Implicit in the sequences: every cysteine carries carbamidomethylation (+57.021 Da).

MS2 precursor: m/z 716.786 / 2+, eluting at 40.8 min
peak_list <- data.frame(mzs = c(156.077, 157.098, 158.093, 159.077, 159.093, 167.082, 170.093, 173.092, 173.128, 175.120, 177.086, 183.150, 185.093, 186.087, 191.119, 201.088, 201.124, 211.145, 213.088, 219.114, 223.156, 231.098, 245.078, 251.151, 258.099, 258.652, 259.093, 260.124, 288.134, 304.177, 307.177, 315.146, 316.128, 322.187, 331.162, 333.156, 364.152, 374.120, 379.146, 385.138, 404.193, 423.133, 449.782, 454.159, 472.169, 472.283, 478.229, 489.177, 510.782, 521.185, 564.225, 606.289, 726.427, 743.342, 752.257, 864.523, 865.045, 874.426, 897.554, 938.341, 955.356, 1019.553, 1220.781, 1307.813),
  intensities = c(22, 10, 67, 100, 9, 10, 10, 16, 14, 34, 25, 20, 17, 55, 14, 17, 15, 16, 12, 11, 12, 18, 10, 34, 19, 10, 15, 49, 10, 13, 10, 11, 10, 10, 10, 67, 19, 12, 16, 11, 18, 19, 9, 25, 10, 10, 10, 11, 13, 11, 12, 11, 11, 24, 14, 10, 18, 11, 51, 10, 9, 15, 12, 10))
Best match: NAFACFDEEATGT
Posterior probability: 99%
Monoisotopic mass: 1431.5613 Da; Matched intensity: 41%; Bonds covered: 6 of 12; Termini: one end was not made by the enzyme
Fragment annotation:
159.08 y(2)-18
158.09 a(2)
333.16 b(3)
186.09 b(2)
260.12 y(3)-18
177.09 y(2)
423.13 internal CFD
404.19 b(4)
379.15 internal FAC
374.12 internal DEE
564.23 b(5)
315.15 b(3)-18
521.19 internal FDEE
331.16 y(4)-18
938.34 b(8)-17
316.13 b(3)-17
955.36 b(8)

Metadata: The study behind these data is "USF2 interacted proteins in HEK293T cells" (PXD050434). The sample was taken from Homo sapiens. Experimental condition: strain: HEK293T; material: cells; genotype: overexpression of GFP-USF2; treatment: GFP-Trap pull-down (bait GFP-USF2); extract: GFP-Trap eluate. The protein sample was treated with trypsin for digestion. Fragmentation by HCD; spectra measured on Orbitrap Exploris 240.